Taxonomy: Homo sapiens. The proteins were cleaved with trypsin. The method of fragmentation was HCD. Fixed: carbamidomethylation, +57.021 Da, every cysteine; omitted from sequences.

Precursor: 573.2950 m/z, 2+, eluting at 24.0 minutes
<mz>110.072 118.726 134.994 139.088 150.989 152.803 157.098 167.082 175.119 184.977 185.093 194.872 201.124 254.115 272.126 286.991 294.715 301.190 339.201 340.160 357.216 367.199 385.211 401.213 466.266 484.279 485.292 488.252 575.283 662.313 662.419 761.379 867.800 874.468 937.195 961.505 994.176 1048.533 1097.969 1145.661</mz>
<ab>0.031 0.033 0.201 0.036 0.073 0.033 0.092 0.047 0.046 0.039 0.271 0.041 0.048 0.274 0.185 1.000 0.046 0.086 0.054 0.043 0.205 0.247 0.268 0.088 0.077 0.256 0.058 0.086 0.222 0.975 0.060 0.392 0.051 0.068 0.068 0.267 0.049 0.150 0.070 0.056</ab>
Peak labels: {"662.313": "y6+", "761.379": "y7+", "254.115": "b3-H2O+", "185.093": "b2+", "385.211": "b4+", "961.505": "y9+", "484.279": "b5+", "367.199": "b4-H2O+", "575.283": "y5+", "357.216": "a4+", "272.126": "b3+", "1048.533": "y10+", "157.098": "a2+", "401.213": "y3+", "488.252": "y4+", "466.266": "b5-H2O+", "874.468": "y8+", "201.124": "int SL", "167.082": "b2-H2O+", "175.119": "y1+"}
Possible identities: {"PSSLVSSSPQ[Deamidated]R": 0.99}
Modified residues: deamidation on Q10
Chemical formula: C47H80N14O19
Calculated mass: 1144.5724 Da
Precursor error: +2.6 ppm
Source protein: TBC1 domain family member 9 (TBC1D9, Q6ZT07)